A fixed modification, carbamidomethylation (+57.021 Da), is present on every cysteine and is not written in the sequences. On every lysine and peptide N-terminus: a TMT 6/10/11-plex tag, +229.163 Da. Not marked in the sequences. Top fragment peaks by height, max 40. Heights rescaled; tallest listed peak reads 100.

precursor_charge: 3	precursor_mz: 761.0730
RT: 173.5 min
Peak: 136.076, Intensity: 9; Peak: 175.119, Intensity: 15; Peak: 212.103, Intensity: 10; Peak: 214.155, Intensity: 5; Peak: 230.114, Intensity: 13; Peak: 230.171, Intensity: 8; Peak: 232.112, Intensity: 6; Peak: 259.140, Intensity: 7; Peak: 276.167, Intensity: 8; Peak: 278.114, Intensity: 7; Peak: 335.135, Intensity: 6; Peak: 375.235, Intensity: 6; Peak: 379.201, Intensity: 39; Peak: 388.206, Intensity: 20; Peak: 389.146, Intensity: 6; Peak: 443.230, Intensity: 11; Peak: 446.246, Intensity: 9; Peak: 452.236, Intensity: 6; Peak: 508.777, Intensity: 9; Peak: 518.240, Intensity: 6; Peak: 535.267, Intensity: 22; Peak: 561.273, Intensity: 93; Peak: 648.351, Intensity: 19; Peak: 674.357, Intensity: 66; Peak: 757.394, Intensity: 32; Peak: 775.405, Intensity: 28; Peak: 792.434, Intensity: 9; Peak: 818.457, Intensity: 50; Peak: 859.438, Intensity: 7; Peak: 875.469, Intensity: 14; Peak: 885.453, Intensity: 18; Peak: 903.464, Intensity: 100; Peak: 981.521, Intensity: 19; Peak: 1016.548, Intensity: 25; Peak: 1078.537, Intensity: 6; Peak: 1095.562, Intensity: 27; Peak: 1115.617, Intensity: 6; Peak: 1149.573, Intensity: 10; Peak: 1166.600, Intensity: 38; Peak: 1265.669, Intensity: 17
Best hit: SEDITQIVANYGLICVTR (very strong, 99%)
PTMs: only the fixed ones
Elemental formula: C96[13C]4H166N25[15N]O32S
Calculated mass: 2280.1987 Da
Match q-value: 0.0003
Observed mass: 2280.197 Da
What each peak is: 136.076 (imm. Y), 175.119 (y1), 212.103 (TQ-H2O internal), 230.114 (TQ internal), 230.171 (cleaved tag), 259.140 (y2-NH3), 276.167 (y2), 278.114 (NY internal), 335.135 (NYG internal), 375.235 (y3), 446.246 (b2), 518.240 (y4-NH3), 535.267 (y4), 561.273 (b3), 648.351 (y5), 674.357 (b4), 757.394 (b5-H2O), 775.405 (b5), 818.457 (y7), 875.469 (a6), 885.453 (b6-H2O), 903.464 (b6), 981.521 (y8), 1016.548 (b7), 1078.537 (y9-NH3), 1095.562 (y9), 1115.617 (b8), 1149.573 (y10-NH3), 1166.600 (y10), 1265.669 (y11)

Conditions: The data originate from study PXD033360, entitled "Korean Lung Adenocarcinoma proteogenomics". The sample comes from Homo sapiens. Sample details: material: lung tissue; clinical group: never-smoker lung adenocarcinoma without EGFR or ALK alteration; extract: tryptic peptides, high-pH reversed-phase fraction, global proteome; fraction: 8. Enzymatic digestion was performed using trypsin. Note that the data were acquired on Q Exactive with HCD fragmentation.